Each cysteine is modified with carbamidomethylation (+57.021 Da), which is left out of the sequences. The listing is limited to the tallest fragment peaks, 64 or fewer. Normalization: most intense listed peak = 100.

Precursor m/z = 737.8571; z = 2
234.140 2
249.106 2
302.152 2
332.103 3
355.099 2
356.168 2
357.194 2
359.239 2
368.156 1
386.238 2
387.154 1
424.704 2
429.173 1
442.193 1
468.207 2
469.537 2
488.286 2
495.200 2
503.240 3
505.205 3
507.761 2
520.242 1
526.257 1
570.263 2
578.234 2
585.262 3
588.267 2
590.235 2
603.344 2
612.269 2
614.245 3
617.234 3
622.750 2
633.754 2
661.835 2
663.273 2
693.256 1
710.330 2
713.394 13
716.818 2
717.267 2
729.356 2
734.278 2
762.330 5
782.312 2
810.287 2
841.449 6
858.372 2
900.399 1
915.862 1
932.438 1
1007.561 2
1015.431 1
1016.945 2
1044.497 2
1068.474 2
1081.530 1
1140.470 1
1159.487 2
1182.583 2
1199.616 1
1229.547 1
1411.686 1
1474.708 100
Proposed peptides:
- M(+15.99)FT(-18.01)QQQPQELAR 35%
- something else 65%
Peak labels: [(357.19, "y6^2+"), (359.24, "y3"), (488.29, "y4"), (570.26, "b5-CH4SO"), (617.23, "b5-NH3"), (713.39, "y6"), (729.36, "p-NH3^2+"), (762.33, "b6"), (841.45, "y7"), (1229.55, "b10"), (1474.71, "p")]

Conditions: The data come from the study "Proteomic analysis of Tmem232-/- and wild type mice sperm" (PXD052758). Sample: Mus musculus. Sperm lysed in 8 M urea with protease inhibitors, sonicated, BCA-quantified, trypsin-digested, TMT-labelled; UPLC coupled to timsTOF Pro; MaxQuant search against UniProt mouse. Conditions of this sample: material: sperm from caudal epididymis; time: 8 weeks old; multiplexed genotypes: Tmem232 knockout and wild type. Proteolysis: trypsin. The instrument was timsTOF Pro. Peaks come from MaxQuant's processed lists, in which most multiply charged fragments are given as 1+.